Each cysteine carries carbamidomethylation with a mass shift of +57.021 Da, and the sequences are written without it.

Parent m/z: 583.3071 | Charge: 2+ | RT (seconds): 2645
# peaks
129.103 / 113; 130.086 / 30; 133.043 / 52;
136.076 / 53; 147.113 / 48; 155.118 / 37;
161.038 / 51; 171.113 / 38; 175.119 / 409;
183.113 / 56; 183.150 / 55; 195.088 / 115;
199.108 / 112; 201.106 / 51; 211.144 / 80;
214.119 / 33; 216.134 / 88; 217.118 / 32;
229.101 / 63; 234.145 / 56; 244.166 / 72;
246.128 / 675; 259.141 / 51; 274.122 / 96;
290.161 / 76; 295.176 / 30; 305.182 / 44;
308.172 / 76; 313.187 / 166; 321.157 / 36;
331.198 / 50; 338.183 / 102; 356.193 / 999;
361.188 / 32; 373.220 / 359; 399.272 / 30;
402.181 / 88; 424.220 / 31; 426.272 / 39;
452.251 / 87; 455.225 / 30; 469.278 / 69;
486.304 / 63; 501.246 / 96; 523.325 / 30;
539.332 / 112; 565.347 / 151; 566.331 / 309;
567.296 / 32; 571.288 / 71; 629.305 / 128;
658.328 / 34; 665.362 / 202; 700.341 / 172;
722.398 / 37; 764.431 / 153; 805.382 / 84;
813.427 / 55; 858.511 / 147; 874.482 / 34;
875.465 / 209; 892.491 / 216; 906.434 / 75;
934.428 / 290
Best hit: CIQVVNFASK
Posterior probability: 99%
Modifications: only the fixed ones
Molecular formula: C51H84N14O15S
Mass error: +3.0 ppm
Matched intensity: 34%
Cleavages seen: 7 of 9
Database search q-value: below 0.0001
Peak identities:
ion	m/z
y1-H2O	129.103
y1-NH3	130.086
a1	133.043
y1	147.113
y2-H2O	216.134
y2-NH3	217.118
y2	234.145
a2	246.128
b2	274.122
y3	305.182
internal VVN	313.187
internal VNF	361.188
b3	402.181
y4	452.251
b4	501.246
y6	665.362
y7	764.431
y8-H2O	874.482
y8-NH3	875.465
y8	892.491
Likely co-fragmented peptide: TGRPYTEELAQYYR, 3+, precursor 582.95. Ions: y1 175.119, y2 338.183, y4 629.305, y5 700.341, b7 805.382, y6 813.427, b8 934.428

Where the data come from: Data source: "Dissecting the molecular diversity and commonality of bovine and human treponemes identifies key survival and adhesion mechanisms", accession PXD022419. Conditions of this sample: organism: Treponema phagedenis; material: cell pellet. The proteins were cleaved with trypsin. Instrument used: Q Exactive.